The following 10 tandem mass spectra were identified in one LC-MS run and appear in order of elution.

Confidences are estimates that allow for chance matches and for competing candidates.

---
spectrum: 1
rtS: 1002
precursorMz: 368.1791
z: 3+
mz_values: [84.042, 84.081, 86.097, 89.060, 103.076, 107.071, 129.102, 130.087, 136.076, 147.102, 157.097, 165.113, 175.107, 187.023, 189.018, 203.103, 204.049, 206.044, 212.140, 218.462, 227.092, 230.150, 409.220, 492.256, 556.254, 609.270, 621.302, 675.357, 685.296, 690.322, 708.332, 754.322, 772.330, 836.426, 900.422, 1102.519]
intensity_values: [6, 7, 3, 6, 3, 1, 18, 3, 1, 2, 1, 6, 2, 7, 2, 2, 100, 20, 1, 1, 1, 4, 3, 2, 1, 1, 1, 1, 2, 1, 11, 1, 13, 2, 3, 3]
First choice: TTKSEM(ox)ARY
Reliability: 0.90
Intensity explained: 23%
Protein match: Neurofilament light polypeptide (NEFL, P07196)
Observed mass: 1101.515 Da
Residues the ladder does not order: A7-Y9
Peak annotations:
| m/z | ion |
|---|---|
| 409.220 | y3 |
| 556.254 | y4 |
| 685.296 | y5 |
| 772.330 | y6 |
| 900.422 | y7 |
| 203.103 | b2 |
| 492.256 | y4-CH4SO |
| 621.302 | y5-CH4SO |
| 708.332 | y6-CH4SO |
| 754.322 | y6-H2O |
| 836.426 | y7-CH4SO |
| 157.097 | b3-H2O++ |
| 175.107 | a2 |
| 1102.519 | parent |
| 84.081 | Imm-K-NH3 |
| 136.076 | Imm-Y |

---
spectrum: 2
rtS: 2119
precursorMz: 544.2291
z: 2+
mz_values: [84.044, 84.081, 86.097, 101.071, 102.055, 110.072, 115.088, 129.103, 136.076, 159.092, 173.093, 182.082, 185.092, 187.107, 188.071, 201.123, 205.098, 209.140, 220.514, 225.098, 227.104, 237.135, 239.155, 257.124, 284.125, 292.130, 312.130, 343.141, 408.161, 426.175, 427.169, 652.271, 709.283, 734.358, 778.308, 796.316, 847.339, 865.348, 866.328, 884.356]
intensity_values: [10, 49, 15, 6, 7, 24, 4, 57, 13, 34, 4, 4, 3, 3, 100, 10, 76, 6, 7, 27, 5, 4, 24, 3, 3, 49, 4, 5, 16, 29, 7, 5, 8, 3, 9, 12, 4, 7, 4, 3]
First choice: SHSNPEGSSW
Reliability: 0.99
Intensity explained: 50%
Protein match: Tectonin beta-propeller repeat-containing protein 1 (TECPR1, Q7Z6L1)
Observed mass: 1086.444 Da
Residues the ladder does not order: S1-H2, P5-E6
Peak annotations:
| m/z | ion |
|---|---|
| 205.098 | y1 |
| 292.130 | y2 |
| 225.098 | b2 |
| 312.130 | b3 |
| 426.175 | b4 |
| 652.271 | b6 |
| 709.283 | b7 |
| 796.316 | b8 |
| 408.161 | b4-H2O |
| 778.308 | b8-H2O |
| 865.348 | b9-H2O |
| 866.328 | b9-NH3 |
| 227.104 | int. PE |
| 284.125 | int. PEG |
| 84.044 | Imm-E-H2O |
| 102.055 | Imm-E |
| 110.072 | Imm-H |
| 159.092 | Imm-W |

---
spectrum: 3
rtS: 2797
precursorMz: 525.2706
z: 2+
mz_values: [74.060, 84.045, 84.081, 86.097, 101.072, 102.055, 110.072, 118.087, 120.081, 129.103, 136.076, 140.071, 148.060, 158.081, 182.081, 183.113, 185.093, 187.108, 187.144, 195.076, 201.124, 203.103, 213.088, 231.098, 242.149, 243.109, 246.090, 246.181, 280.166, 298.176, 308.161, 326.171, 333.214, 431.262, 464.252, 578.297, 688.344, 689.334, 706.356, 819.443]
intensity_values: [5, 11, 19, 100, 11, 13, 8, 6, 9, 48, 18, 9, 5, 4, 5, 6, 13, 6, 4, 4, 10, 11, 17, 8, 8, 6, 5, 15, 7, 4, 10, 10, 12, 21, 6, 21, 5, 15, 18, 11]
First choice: ETIQNMSKV
Reliability: 0.99
Intensity explained: 64%
Protein match: 26S proteasome non-ATPase regulatory subunit 11 (PSMD11, O00231)
Observed mass: 1048.527 Da
Residues the ladder does not order: E1-T2
Peak annotations:
| m/z | ion |
|---|---|
| 118.087 | y1 |
| 246.181 | y2 |
| 333.214 | y3 |
| 464.252 | y4 |
| 578.297 | y5 |
| 706.356 | y6 |
| 819.443 | y7 |
| 231.098 | b2 |
| 688.344 | y6-H2O |
| 689.334 | y6-NH3 |
| 213.088 | b2-H2O |
| 326.171 | b3-H2O |
| 102.055 | a1 |
| 203.103 | a2 |
| 242.149 | int. IQ |
| 243.109 | int. QN |
| 246.090 | int. NM |
| 74.060 | Imm-T |
| 84.045 | Imm-E-H2O |
| 84.081 | Imm-K-NH3 |
| 86.097 | Imm-L/I |
| 101.072 | Imm-Q |

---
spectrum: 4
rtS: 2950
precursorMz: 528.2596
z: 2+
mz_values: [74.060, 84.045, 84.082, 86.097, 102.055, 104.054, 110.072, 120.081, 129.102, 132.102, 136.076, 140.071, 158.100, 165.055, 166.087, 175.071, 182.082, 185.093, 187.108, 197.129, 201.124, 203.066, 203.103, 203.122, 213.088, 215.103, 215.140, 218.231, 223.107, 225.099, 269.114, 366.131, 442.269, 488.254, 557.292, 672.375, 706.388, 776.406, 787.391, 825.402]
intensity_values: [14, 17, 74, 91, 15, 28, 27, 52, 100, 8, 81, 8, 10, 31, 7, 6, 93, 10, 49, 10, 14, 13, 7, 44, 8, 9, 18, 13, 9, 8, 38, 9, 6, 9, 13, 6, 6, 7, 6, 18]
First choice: MVKEAIDSY
Reliability: 0.99
Intensity explained: 55%
Protein match: Clathrin heavy chain 1 (CLTC, Q00610)
Observed mass: 1054.505 Da
Residues the ladder does not order: M1-V2, K3-E4, A5-I6
Peak annotations:
| m/z | ion |
|---|---|
| 182.082 | y1 |
| 269.114 | y2 |
| 825.402 | y7 |
| 488.254 | b4 |
| 672.375 | b6 |
| 366.131 | y3-H2O |
| 203.122 | a2 |
| 175.071 | int. DS-CO |
| 203.066 | int. DS |
| 442.269 | int. KEAI |
| 84.045 | Imm-E-H2O |
| 84.082 | Imm-K-NH3 |
| 86.097 | Imm-L/I |
| 102.055 | Imm-E |
| 104.054 | Imm-M |
| 136.076 | Imm-Y |

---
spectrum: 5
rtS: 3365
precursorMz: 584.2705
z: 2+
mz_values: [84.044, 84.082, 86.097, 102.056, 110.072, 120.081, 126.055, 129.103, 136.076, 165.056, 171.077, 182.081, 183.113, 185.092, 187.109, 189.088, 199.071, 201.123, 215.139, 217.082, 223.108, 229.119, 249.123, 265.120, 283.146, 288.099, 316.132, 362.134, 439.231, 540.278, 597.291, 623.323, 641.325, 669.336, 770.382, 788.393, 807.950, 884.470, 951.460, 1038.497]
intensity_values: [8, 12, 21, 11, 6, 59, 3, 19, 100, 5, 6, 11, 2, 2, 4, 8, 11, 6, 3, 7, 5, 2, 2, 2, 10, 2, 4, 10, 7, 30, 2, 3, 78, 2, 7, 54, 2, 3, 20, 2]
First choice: ESYFTTRTY
Reliability: 0.99
Intensity explained: 78%
Protein match: Emerin (EMD, P50402)
Observed mass: 1166.526 Da
Residues the ladder does not order: R7-T8
Peak annotations:
| m/z | ion |
|---|---|
| 182.081 | y1 |
| 439.231 | y3 |
| 540.278 | y4 |
| 641.325 | y5 |
| 788.393 | y6 |
| 951.460 | y7 |
| 1038.497 | y8 |
| 217.082 | b2 |
| 265.120 | y2-H2O |
| 770.382 | y6-H2O |
| 199.071 | b2-H2O |
| 362.134 | b3-H2O |
| 102.056 | a1 |
| 189.088 | a2 |
| 249.123 | int. FT |
| 84.044 | Imm-E-H2O |
| 120.081 | Imm-F |
| 136.076 | Imm-Y |

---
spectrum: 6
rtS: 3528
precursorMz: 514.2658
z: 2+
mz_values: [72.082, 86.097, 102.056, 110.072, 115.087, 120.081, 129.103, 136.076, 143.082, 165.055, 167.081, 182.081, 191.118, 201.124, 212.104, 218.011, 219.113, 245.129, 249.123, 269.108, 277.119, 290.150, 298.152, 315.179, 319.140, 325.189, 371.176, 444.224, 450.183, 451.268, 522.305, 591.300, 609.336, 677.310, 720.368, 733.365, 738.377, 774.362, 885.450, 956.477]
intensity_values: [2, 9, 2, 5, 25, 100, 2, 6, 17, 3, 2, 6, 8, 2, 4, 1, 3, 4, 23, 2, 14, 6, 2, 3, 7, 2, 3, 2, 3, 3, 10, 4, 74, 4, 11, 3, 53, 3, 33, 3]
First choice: AAFESARIY
Reliability: 0.99
Intensity explained: 88%
Protein match: Dynein axonemal heavy chain 6 (DNAH6, Q9C0G6)
Observed mass: 1026.517 Da
Residues the ladder does not order: none
Peak annotations:
| m/z | ion |
|---|---|
| 182.081 | y1 |
| 451.268 | y3 |
| 522.305 | y4 |
| 609.336 | y5 |
| 738.377 | y6 |
| 885.450 | y7 |
| 956.477 | y8 |
| 143.082 | b2 |
| 290.150 | b3 |
| 733.365 | b7 |
| 720.368 | y6-H2O |
| 115.087 | a2 |
| 191.118 | int. AF-CO |
| 219.113 | int. AF |
| 249.123 | int. FE-CO |
| 277.119 | int. FE |
| 315.179 | int. SAR |
| 444.224 | int. ESAR |
| 86.097 | Imm-L/I |
| 102.056 | Imm-E |
| 120.081 | Imm-F |
| 136.076 | Imm-Y |

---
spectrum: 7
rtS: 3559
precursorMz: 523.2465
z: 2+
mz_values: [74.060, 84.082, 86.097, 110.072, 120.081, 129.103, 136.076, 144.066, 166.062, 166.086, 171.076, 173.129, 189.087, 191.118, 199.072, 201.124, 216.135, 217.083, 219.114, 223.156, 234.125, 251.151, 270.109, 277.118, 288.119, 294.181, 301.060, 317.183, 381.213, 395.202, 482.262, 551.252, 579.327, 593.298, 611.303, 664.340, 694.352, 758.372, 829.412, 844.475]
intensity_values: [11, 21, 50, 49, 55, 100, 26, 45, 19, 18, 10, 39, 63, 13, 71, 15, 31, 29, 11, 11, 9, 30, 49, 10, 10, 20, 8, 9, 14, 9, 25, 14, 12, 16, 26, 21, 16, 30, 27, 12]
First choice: DTAFETSKF
Reliability: 0.99
Intensity explained: 53%
Protein match: Interferon-induced, double-stranded RNA-activated protein kinase (EIF2AK2, P19525)
Observed mass: 1044.478 Da
Residues the ladder does not order: D1-T2
Peak annotations:
| m/z | ion |
|---|---|
| 166.086 | y1 |
| 294.181 | y2 |
| 381.213 | y3 |
| 482.262 | y4 |
| 611.303 | y5 |
| 758.372 | y6 |
| 829.412 | y7 |
| 217.083 | b2 |
| 288.119 | b3 |
| 593.298 | y5-H2O |
| 199.072 | b2-H2O |
| 270.109 | b3-H2O |
| 189.087 | a2 |
| 191.118 | int. AF-CO |
| 216.135 | int. SK |
| 219.114 | int. AF |
| 277.118 | int. FE |
| 317.183 | int. TSK |
| 74.060 | Imm-T |
| 84.082 | Imm-K-NH3 |
| 120.081 | Imm-F |

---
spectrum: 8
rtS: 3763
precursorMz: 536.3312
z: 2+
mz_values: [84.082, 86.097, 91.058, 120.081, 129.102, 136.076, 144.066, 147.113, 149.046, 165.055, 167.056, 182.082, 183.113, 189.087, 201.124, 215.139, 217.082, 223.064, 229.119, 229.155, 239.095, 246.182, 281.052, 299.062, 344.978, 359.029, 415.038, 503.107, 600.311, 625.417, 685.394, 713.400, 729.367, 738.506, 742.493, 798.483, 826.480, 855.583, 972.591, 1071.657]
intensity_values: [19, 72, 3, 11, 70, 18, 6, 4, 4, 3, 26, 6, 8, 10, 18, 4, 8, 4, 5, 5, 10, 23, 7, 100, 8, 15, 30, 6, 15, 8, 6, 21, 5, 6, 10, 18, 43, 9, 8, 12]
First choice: DTINRIIKV
Reliability: 0.99
Intensity explained: 40%
Protein match: Collagen alpha-2(VI) chain (COL6A2, P12110)
Observed mass: 1070.648 Da
Residues the ladder does not order: D1-T2, N4-R5, K8-V9
Peak annotations:
| m/z | ion |
|---|---|
| 246.182 | y2 |
| 742.493 | y6 |
| 855.583 | y7 |
| 217.082 | b2 |
| 600.311 | b5 |
| 713.400 | b6 |
| 826.480 | b7 |
| 229.155 | y2-NH3 |
| 189.087 | a2 |
| 798.483 | a7 |
| 1071.657 | parent |
| 84.082 | Imm-K-NH3 |
| 86.097 | Imm-L/I |

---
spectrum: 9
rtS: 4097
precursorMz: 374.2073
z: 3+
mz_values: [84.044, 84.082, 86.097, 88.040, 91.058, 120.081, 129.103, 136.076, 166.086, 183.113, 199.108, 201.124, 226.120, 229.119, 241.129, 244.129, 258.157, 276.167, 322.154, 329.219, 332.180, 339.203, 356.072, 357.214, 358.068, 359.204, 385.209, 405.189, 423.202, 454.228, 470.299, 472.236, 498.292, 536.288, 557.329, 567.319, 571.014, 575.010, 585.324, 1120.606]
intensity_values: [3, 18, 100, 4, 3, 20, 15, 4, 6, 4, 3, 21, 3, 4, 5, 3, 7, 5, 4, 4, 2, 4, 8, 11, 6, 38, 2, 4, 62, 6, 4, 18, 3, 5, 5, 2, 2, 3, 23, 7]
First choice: DLKDLITRM(ox)
Reliability: 0.99
Intensity explained: 78%
Protein match: Calcium/calmodulin-dependent protein kinase kinase 2 (CAMKK2, Q96RR4)
Observed mass: 1119.600 Da
Residues the ladder does not order: D1-L2, R8-M9
Peak annotations:
| m/z | ion |
|---|---|
| 322.154 | y2 |
| 423.202 | y3 |
| 536.288 | y4 |
| 229.119 | b2 |
| 357.214 | b3 |
| 472.236 | b4 |
| 585.324 | b5 |
| 258.157 | y2-CH4SO |
| 359.204 | y3-CH4SO |
| 405.189 | y3-H2O |
| 339.203 | b3-H2O |
| 454.228 | b4-H2O |
| 567.319 | b5-H2O |
| 88.040 | a1 |
| 201.124 | a2 |
| 329.219 | a3 |
| 557.329 | a5 |
| 1120.606 | parent |
| 244.129 | int. KD |
| 470.299 | int. LKDL |
| 84.082 | Imm-K-NH3 |
| 86.097 | Imm-L/I |

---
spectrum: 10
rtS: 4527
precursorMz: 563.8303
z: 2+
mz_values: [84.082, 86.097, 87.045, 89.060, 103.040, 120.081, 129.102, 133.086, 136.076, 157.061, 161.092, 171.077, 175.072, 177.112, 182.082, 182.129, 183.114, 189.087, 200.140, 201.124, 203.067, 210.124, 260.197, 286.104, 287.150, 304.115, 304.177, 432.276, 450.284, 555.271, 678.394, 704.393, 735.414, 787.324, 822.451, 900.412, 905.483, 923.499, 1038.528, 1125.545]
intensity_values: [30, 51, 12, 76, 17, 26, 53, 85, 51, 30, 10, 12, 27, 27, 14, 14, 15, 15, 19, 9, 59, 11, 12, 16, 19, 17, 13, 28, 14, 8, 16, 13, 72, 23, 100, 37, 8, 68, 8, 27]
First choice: KAIDYIKYL
Reliability: 0.85
Intensity explained: 18%
Protein match: Sterol regulatory element-binding protein 2 (SREBF2, Q12772)
Observed mass: 1125.646 Da
Residues the ladder does not order: K1-A2, I3-I6, K7-L9
Peak annotations:
| m/z | ion |
|---|---|
| 200.140 | b2 |
| 704.393 | b6 |
| 182.129 | b2-H2O |
| 183.114 | b2-NH3 |
| 287.150 | b5-H2O++ |
| 84.082 | Imm-K-NH3 |
| 86.097 | Imm-L/I |
| 136.076 | Imm-Y |

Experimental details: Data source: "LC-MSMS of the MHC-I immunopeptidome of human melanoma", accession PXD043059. Species: Homo sapiens. Recorded for this sample: extract: MHC class I immunoprecipitated peptides. Undigested sample; no protease applied. Tandem mass spectra were obtained on orbitrap.